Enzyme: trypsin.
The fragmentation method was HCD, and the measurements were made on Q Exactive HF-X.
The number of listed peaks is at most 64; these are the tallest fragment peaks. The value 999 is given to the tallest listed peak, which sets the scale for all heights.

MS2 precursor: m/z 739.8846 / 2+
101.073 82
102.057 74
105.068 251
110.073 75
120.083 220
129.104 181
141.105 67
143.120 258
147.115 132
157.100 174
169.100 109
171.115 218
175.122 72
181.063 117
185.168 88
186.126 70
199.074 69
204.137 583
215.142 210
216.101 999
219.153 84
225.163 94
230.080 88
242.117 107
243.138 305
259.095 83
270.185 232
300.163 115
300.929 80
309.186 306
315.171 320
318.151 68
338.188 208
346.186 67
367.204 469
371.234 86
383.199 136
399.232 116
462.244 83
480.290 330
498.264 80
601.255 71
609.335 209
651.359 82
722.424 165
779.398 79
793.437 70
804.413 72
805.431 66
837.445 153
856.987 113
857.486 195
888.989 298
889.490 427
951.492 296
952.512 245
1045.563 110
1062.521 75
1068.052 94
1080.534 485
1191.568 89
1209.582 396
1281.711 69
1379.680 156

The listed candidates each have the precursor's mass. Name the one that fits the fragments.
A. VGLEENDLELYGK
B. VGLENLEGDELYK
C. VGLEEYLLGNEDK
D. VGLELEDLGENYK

Option A: VGLEENDLELYGK. Matched b and y ions by option: 12 for A, 6 for B, 8 for C and 6 for D.

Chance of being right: 99%
What each peak is: y1 +K at 147.12, y2 +G at 204.14, y3 +Y at 367.20, y4 +L at 480.29, y5 +E at 609.34, y6 +L at 722.42, y7 +D at 837.45, y8 +N at 951.49, y9 +E at 1080.53, y10 +E at 1209.58, y12 +GL at 1379.68, b2 +VG at 157.10, b3 +L at 270.19, b4 +E at 399.23, y2-H2O at 186.13, y9-H2O at 1062.52, y10-H2O at 1191.57, a2 at 129.10, a4 at 371.23, imm E at 102.06